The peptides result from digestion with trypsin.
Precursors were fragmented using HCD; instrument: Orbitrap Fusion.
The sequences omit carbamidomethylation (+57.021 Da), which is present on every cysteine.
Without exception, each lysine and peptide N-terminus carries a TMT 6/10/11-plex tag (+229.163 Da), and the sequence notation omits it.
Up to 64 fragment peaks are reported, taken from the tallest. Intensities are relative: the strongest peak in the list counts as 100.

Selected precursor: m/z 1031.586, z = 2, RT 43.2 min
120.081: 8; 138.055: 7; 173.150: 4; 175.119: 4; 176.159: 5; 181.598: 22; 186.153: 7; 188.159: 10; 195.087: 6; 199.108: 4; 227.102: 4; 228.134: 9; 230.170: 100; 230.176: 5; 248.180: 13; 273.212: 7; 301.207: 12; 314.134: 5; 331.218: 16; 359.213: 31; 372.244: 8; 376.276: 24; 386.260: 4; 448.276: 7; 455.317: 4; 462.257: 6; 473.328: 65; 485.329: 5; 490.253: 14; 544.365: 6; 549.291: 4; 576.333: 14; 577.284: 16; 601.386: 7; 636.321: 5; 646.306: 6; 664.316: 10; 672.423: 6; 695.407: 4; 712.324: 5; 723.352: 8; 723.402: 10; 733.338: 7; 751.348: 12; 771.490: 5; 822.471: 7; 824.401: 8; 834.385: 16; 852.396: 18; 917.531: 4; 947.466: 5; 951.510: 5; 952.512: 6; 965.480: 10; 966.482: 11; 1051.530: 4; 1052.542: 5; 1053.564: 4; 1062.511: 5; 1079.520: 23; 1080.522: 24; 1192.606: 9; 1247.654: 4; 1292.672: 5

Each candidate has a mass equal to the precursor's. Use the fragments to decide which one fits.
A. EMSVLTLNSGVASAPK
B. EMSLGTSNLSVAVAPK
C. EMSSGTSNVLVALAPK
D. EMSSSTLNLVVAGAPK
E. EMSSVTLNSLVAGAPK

Option D. b and y ions matched to peaks: 6 for A, 6 for B, 7 for C, 15 for D and 10 for E.

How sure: very high, 99%
Fragment assignments: int(LN) at 228.134; tag ion at 230.170; a1 at 331.218; b1 at 359.213; y1 at 376.276; y2-H2O at 455.317; a2 at 462.257; y2 at 473.328; b2 at 490.253; y3 at 544.365; a3 at 549.291; b3 at 577.284; y4 at 601.386; a4 at 636.321; b4-H2O at 646.306; b4 at 664.316; y5 at 672.423; a5 at 723.352; b5-H2O at 733.338; b5 at 751.348; y6 at 771.490; a6 at 824.401; b6-H2O at 834.385; b6 at 852.396; b7-H2O at 947.466; b7 at 965.480; b7 iso1 at 966.482; a8 at 1051.530; a8 iso1 at 1052.542; b8 at 1079.520; b8 iso1 at 1080.522; b9 at 1192.606